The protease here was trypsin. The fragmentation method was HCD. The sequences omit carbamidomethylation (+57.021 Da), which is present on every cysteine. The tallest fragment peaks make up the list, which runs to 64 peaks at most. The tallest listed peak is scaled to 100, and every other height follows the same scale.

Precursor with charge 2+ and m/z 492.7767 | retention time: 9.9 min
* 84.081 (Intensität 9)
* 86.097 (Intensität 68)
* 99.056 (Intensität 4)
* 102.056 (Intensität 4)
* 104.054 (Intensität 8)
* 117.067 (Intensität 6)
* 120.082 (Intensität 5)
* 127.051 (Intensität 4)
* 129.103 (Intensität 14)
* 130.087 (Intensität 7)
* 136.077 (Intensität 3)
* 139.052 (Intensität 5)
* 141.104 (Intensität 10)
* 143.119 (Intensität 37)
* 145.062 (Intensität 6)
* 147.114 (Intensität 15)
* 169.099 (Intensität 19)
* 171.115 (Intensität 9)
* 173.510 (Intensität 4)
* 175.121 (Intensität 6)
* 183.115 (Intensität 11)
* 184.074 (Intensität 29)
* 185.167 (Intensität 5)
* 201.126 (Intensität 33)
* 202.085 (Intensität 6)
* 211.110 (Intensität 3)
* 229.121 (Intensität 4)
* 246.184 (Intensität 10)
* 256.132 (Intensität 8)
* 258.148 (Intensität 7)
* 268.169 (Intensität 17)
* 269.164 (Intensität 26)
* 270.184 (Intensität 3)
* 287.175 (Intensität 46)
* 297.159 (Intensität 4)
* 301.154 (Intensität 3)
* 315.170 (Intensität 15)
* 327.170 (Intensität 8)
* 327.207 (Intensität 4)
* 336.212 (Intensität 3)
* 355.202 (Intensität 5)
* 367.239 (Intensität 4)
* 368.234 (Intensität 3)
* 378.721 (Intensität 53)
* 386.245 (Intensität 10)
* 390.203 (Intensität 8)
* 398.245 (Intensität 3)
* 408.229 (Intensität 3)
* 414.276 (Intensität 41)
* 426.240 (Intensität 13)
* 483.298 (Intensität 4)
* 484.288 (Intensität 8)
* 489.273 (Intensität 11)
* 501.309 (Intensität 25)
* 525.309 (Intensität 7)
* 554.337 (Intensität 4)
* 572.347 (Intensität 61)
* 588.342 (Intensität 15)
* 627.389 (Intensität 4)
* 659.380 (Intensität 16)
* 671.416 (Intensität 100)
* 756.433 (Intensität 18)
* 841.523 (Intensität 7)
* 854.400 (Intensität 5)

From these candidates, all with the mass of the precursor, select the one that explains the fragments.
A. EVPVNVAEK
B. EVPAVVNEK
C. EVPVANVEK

Candidate B, EVPAVVNEK. For the b and y ions, the match counts are 5 for A, 8 for B and 6 for C.

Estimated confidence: secure
Interpreted peaks: 84.081 immonium K-NH3 | 102.056 a1 | 129.103 y1-H2O | 130.087 y1-NH3 | 147.114 y1 | 201.126 a2 | 211.110 b2-H2O | 229.121 b2 | 258.148 y2-H2O | 268.169 internal-VPA | 270.184 internal-AVV | 367.239 internal-VPAV | 378.721 y7²⁺ | 390.203 y3 | 489.273 y4 | 588.342 y5 | 659.380 y6 | 756.433 y7